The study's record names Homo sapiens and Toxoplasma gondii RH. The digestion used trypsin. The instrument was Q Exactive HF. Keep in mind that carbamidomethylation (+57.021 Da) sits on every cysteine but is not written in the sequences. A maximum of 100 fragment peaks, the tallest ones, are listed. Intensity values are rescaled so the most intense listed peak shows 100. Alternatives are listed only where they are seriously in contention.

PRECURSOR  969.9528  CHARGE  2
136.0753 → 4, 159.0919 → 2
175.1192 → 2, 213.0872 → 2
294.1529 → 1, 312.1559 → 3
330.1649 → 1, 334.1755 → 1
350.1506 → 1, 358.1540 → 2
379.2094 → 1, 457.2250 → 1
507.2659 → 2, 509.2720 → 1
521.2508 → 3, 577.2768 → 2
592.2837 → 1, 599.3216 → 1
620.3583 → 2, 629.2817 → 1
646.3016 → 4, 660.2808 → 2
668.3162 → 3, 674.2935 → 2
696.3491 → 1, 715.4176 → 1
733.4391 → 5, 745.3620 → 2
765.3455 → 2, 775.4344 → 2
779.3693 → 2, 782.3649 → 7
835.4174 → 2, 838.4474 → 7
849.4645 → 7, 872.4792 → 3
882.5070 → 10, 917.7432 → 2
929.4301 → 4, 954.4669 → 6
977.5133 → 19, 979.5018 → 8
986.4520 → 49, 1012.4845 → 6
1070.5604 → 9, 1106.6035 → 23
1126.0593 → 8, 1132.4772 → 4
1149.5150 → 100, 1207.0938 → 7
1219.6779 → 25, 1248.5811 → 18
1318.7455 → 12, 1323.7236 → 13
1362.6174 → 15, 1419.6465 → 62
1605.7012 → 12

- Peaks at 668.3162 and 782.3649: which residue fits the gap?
  A difference of 114.0487 is observed; it matches asparagine (N), residue mass 114.0429.

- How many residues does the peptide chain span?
  Number of residues: 16.

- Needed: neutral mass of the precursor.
  In daltons, 1937.891, from (m/z − 1.00728) × 2.

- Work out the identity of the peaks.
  {"136.0753": "imm Y", "159.0919": "imm W", "175.1192": "y1", "334.1755": "b3", "350.1506": "int YW", "358.1540": "int WGN", "521.2508": "y4", "577.2768": "b5", "668.3162": "y5", "674.2935": "b6-NH3", "782.3649": "y6", "929.4301": "y7", "986.4520": "y8", "1132.4772": "y9-NH3", "1149.5150": "y9", "1248.5811": "y10", "1362.6174": "y11", "1419.6465": "y12"}

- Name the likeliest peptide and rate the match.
  IGYWGNVYGFNFSCVR
P(correct): 99%
Not ruled out: -

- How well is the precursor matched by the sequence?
  m/z (calc) = 969.9514; error = +1.4 ppm.